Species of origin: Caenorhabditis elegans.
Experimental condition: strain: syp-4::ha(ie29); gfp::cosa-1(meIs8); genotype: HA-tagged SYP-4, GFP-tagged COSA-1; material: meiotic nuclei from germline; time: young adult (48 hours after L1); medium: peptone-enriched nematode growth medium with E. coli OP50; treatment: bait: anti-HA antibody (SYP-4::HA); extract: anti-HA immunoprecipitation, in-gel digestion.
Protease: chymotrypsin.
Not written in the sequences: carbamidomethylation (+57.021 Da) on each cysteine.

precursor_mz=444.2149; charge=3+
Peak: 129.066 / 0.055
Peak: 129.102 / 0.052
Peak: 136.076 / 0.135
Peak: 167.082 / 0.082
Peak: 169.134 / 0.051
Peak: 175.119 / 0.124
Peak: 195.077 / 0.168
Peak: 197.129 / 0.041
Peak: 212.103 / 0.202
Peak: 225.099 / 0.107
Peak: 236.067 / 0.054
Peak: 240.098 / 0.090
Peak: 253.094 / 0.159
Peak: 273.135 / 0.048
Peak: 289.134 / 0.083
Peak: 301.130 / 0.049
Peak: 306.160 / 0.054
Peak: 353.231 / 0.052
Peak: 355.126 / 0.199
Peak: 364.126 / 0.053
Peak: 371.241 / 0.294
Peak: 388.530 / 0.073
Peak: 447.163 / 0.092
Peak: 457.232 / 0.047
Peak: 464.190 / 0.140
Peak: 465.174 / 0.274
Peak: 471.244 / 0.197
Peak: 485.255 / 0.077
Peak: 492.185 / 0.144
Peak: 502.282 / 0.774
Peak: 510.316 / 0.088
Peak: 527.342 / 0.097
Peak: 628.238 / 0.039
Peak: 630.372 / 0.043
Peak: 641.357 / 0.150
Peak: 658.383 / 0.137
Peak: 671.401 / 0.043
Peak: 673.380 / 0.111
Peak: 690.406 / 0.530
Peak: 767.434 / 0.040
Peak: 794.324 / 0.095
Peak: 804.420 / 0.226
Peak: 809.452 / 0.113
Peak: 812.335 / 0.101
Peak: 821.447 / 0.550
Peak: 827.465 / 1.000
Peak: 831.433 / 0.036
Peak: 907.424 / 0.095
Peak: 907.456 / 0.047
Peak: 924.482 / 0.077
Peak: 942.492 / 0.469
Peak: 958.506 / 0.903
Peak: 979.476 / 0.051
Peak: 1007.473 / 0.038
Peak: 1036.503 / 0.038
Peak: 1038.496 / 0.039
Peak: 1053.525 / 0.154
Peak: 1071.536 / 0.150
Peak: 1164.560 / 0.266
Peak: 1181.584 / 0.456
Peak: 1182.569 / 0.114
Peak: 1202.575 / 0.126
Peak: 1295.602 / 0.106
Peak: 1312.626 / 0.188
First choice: QEDHYRPVRM (99%)
Theoretical neutral mass: 1329.6248 Da; Intensity explained: 49%; Backbone bonds with an ion: 7 of 9; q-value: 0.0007; Protein: Cytochrome b-c1 complex subunit 1, mitochondrial (ucr-1, P98080); Protein positions: 210-219; Taxon: Caenorhabditis elegans; Observed mass: 1329.623 Da; Peptide ends: one end was not made by the enzyme
Fragment matches:
imm. Y: 136.076
PV-CO internal: 169.134
PV internal: 197.129
DH-CO internal: 225.099
b2-H2O: 240.098
DH internal: 253.094
HY-CO internal: 273.135
y2-NH3: 289.134
HY internal: 301.130
y2: 306.160
RPV internal: 353.231
b3-H2O: 355.126
HYR internal: 457.232
y7-NH3++: 471.244
y4-NH3: 485.255
b4-H2O: 492.185
y4: 502.282
y5-NH3: 641.357
y5: 658.383
y6-NH3: 804.420
b6-NH3: 812.335
y6: 821.447
y7: 958.506
b8-H2O: 1007.473
b9-NH3: 1164.560
b9: 1181.584
y9: 1202.575